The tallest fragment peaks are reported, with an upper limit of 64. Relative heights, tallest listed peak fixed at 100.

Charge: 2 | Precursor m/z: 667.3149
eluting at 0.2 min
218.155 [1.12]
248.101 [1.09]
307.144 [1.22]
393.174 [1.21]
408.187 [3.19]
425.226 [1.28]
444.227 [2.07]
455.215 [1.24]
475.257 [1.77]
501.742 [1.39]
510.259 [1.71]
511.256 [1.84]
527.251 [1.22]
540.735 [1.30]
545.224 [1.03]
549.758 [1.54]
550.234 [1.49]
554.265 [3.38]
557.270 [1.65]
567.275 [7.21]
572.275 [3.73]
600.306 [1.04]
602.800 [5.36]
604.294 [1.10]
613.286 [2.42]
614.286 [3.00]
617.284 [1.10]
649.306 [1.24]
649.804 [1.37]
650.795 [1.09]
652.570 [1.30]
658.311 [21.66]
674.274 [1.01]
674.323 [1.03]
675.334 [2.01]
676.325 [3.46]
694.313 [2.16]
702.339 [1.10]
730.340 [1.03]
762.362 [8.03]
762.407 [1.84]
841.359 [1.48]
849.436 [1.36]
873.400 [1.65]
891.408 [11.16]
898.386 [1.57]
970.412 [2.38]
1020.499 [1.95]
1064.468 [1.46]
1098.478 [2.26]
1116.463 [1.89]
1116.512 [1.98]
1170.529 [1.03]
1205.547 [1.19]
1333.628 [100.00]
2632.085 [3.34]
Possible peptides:
  EANKESAEQEAK 0.99
Mods: none
Formula: C53H88N16O24
Bonds covered: 9 of 11
Order taken from the database: Q9-E10, A11-K12
Fragment ions: y4+ at 475.257, y9-NH3++ at 501.742, y9++ at 510.259, b10-NH3++ at 550.234, b5-H2O+ at 554.265, y10++ at 567.275, b5+ at 572.275, y11++ at 602.800, y5+ at 604.294, parent-H2O++ at 658.311, y6+ at 675.334, b7+ at 730.340, y7+ at 762.362, b8-H2O+ at 841.359, y8-H2O+ at 873.400, y8+ at 891.408, b9-NH3+ at 970.412, b10-H2O+ at 1098.478, b10+ at 1116.463, y10-NH3+ at 1116.512, parent+ at 1333.628

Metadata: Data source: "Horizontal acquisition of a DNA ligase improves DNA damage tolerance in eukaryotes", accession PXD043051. Source organism: Adineta vaga. The peptides come from proteins digested with trypsin. Recorded on timsTOF Pro.